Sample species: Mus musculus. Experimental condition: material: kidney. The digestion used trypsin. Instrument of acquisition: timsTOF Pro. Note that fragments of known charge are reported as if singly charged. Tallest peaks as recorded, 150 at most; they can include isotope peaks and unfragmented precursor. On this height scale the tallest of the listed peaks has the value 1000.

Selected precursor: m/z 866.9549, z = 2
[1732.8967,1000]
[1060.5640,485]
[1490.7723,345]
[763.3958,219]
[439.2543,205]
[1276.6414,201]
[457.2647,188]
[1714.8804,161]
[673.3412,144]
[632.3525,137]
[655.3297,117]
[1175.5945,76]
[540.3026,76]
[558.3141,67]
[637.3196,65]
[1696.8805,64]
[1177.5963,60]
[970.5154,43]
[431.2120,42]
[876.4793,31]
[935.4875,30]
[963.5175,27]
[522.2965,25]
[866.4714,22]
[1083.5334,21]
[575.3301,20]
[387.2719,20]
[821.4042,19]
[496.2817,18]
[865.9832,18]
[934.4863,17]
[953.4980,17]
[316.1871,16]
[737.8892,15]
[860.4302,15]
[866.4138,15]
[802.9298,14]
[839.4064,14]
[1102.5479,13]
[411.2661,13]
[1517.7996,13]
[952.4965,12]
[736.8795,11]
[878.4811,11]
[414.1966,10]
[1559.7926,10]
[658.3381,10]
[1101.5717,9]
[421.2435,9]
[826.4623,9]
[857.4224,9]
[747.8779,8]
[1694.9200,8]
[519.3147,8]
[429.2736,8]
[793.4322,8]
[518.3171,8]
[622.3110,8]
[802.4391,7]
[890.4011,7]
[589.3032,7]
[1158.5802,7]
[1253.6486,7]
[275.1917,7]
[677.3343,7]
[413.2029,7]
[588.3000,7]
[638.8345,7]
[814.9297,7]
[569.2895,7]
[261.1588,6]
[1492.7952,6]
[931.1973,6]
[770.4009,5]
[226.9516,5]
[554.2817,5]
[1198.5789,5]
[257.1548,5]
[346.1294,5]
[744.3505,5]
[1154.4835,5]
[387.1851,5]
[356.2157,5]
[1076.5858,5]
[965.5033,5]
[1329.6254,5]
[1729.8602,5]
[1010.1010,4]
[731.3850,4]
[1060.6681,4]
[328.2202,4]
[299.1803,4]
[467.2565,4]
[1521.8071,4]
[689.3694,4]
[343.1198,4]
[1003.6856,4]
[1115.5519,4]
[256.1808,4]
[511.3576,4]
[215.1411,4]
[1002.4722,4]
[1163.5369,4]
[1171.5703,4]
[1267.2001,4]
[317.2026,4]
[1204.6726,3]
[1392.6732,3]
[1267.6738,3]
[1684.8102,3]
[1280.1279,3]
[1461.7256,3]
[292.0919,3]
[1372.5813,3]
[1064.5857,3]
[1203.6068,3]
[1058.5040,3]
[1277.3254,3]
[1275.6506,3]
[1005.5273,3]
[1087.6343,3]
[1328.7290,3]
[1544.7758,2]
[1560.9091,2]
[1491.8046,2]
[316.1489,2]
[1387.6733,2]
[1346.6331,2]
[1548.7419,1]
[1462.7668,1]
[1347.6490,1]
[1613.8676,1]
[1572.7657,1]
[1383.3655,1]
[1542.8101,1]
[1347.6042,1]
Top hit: EIK[hydroxyisobutyryl]TDPSIMGGMIVR
Match confidence: fairly confident
Modified residues: hydroxyisobutyrylation on K3
Matched intensity: 78%
Species: Mus musculus
Specificity: one end was not made by the enzyme
Residues whose order the peaks leave open: I13-R15
What each peak is:
387.27,y3
518.32,y4
575.33,y5
632.35,y6
763.40,y7
876.48,y8
963.52,y9
1060.56,y10
1175.59,y11
588.30,y11(2+)
1276.64,y12
1490.77,y13
802.44,y14(2+)
457.26,b3
558.31,b4
673.34,b5
770.40,b6
857.42,b7
970.52,b8
1158.58,b10
1346.63,b12
736.88,y13-H2O(2+)
793.43,y14-H2O(2+)
439.25,b3-H2O
540.30,b4-H2O
655.33,b5-H2O
952.50,b8-H2O
1083.53,b9-H2O
215.14,a2
429.27,a3
1732.90,precursor
316.19,int K[hydroxyisobutyryl]T
413.20,int DPSI
431.21,int K[hydroxyisobutyryl]TD